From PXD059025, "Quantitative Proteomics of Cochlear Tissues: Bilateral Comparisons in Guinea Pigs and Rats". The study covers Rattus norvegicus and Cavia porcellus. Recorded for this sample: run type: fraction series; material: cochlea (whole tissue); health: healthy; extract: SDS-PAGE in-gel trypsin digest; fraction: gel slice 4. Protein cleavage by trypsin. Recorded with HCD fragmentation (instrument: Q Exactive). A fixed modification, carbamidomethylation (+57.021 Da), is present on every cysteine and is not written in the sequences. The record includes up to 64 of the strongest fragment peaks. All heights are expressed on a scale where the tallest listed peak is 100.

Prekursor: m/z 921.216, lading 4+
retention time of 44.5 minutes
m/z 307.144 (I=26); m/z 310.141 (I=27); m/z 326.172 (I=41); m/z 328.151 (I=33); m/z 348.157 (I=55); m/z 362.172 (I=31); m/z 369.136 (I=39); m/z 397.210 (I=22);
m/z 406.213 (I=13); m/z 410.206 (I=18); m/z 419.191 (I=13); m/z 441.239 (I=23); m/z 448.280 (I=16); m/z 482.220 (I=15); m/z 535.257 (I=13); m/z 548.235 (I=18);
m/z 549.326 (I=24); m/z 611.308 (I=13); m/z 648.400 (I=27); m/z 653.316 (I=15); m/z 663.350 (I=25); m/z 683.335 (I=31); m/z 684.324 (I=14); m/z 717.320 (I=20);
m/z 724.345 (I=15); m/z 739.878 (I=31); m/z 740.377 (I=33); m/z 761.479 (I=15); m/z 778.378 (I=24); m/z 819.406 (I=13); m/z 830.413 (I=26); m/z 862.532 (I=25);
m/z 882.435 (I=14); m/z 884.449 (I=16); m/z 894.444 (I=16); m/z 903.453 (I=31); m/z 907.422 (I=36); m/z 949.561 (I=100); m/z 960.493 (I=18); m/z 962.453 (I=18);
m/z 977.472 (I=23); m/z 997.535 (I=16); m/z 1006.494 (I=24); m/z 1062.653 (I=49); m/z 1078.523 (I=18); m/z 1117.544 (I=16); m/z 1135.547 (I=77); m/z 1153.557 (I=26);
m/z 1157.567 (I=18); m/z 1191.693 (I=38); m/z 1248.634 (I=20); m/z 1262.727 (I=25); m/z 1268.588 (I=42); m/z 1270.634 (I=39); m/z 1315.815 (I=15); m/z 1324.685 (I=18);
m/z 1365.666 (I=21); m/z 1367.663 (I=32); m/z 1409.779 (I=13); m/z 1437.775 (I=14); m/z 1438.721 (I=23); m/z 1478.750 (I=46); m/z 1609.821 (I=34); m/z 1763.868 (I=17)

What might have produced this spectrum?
{"AHCILEIQRDELPTELPDLAVDFVEDKEVCK": 0.99}

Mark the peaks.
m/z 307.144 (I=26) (y2); m/z 310.141 (I=27) (internal PTE-18); m/z 326.172 (I=41) (internal LPD); m/z 328.151 (I=33) (internal PTE); m/z 348.157 (I=55) (unknown); m/z 362.172 (I=31) (internal VDF); m/z 369.136 (I=39) (b3); m/z 397.210 (I=22) (internal PDLA);
m/z 406.213 (I=13) (y3); m/z 410.206 (I=18) (unknown); m/z 419.191 (I=13) (unknown); m/z 441.239 (I=23) (internal ELPT); m/z 448.280 (I=16) (unknown); m/z 482.220 (I=15) (b4); m/z 535.257 (I=13) (y4); m/z 548.235 (I=18) (unknown);
m/z 549.326 (I=24) (unknown); m/z 611.308 (I=13) (internal PDLAVD); m/z 648.400 (I=27) (unknown); m/z 653.316 (I=15) (internal PTELPD); m/z 663.350 (I=25) (y5); m/z 683.335 (I=31) (b11^2); m/z 684.324 (I=14) (y11^2); m/z 717.320 (I=20) (unknown);
m/z 724.345 (I=15) (b6); m/z 739.878 (I=31) (b12^2); m/z 740.377 (I=33) (b12^2 iso1); m/z 761.479 (I=15) (unknown); m/z 778.378 (I=24) (y6); m/z 819.406 (I=13) (unknown); m/z 830.413 (I=26) (b14-17^2); m/z 862.532 (I=25) (unknown);
m/z 882.435 (I=14) (y15^2); m/z 884.449 (I=16) (unknown); m/z 894.444 (I=16) (b15-18^2); m/z 903.453 (I=31) (b15^2); m/z 907.422 (I=36) (y7); m/z 949.561 (I=100) (unknown); m/z 960.493 (I=18) (unknown); m/z 962.453 (I=18) (unknown);
m/z 977.472 (I=23) (unknown); m/z 997.535 (I=16) (unknown); m/z 1006.494 (I=24) (y8); m/z 1062.653 (I=49) (unknown); m/z 1078.523 (I=18) (unknown); m/z 1117.544 (I=16) (unknown); m/z 1135.547 (I=77) (y9-18); m/z 1153.557 (I=26) (y9);
m/z 1157.567 (I=18) (unknown); m/z 1191.693 (I=38) (unknown); m/z 1248.634 (I=20) (unknown); m/z 1262.727 (I=25) (unknown); m/z 1268.588 (I=42) (y10); m/z 1270.634 (I=39) (unknown); m/z 1315.815 (I=15) (unknown); m/z 1324.685 (I=18) (unknown);
m/z 1365.666 (I=21) (b11); m/z 1367.663 (I=32) (y11); m/z 1409.779 (I=13) (unknown); m/z 1437.775 (I=14) (unknown); m/z 1438.721 (I=23) (unknown); m/z 1478.750 (I=46) (b12); m/z 1609.821 (I=34) (unknown); m/z 1763.868 (I=17) (y15)

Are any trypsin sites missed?
Missed cleavage count: 2; located after R9 and K27.